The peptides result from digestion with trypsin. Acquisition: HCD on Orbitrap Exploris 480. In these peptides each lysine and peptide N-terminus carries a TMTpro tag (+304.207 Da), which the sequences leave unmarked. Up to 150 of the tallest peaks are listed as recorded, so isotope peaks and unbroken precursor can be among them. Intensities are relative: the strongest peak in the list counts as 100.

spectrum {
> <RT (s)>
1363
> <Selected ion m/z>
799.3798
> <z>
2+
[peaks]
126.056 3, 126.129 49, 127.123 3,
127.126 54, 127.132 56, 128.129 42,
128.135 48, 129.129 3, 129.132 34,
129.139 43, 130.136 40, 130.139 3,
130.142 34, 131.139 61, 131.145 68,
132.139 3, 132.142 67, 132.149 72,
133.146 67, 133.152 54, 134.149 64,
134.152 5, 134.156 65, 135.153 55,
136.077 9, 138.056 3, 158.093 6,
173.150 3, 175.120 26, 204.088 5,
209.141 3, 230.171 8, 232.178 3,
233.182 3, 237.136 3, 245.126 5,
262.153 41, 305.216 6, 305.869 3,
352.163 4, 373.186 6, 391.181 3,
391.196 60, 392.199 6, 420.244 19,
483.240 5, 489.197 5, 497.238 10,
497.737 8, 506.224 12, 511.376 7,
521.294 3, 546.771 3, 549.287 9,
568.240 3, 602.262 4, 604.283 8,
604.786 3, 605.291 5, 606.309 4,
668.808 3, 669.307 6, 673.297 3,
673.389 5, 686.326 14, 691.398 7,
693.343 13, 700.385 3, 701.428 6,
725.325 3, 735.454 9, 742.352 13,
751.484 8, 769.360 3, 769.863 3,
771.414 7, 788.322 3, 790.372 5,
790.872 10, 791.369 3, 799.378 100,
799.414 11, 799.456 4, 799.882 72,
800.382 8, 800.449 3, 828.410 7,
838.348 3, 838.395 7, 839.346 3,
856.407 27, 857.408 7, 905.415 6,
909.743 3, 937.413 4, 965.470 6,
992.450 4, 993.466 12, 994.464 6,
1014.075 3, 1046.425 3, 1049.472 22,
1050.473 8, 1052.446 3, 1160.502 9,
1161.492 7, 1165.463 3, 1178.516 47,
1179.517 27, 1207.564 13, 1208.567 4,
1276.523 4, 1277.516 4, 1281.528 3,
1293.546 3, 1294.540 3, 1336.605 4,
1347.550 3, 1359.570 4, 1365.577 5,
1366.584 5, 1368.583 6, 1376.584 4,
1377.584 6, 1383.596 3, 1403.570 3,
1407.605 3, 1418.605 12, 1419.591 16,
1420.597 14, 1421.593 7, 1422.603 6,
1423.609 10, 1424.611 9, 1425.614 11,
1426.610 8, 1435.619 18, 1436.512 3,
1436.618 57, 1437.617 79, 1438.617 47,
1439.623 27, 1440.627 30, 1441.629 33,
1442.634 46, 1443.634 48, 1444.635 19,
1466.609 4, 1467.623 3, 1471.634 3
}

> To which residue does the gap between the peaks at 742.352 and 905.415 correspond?
The two peaks differ by 163.063; this matches tyrosine (Y), residue mass 163.063.

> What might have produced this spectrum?
DEGSYHVDESR, probability 99%

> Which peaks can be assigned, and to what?
reporter ion 126.129
reporter ion 127.123
reporter ion 127.126
reporter ion 127.132
reporter ion 128.129
reporter ion 128.135
reporter ion 129.129
reporter ion 129.132
reporter ion 129.139
reporter ion 130.136
reporter ion 130.139
reporter ion 130.142
reporter ion 131.139
reporter ion 131.145
reporter ion 132.139
reporter ion 132.142
reporter ion 132.149
reporter ion 133.146
reporter ion 133.152
reporter ion 134.149
reporter ion 134.152
reporter ion 134.156
reporter ion 135.153
immonium Y 136.077
y1-NH3 158.093
y1 175.120
internal HV-CO 209.141
internal HV 237.136
y2-NH3 245.126
y2 262.153
cleaved tag 305.216
internal HVD 352.163
y3-H2O 373.186
y3 391.196
y3 13C 392.199
b1 420.244
y4-NH3 489.197
b6++ 497.238
b6++ 13C 497.737
y4 506.224
a2 521.294
b7++ 546.771
b2 549.287
b8++ 604.283
b8++ 13C 604.786
b8++ 13C2 605.291
b3 606.309
b9++ 668.808
b4 693.343
y6-NH3 725.325
y6 742.352
parent-H2O++ 790.372
parent-NH3++ 790.872
parent-NH3++ 13C 791.369
parent++ 799.378
parent++ 13C 799.882
parent++ 13C2 800.382
a5 828.410
b5-H2O 838.395
b5 856.407
b5 13C 857.408
y7 905.415
a6 965.470
y8 992.450
b6 993.466
b6 13C 994.464
y9 1049.472
y9 13C 1050.473
y10-H2O 1160.502
y10 1178.516
y10 13C 1179.517
b8 1207.564
b8 13C 1208.567
b9 1336.605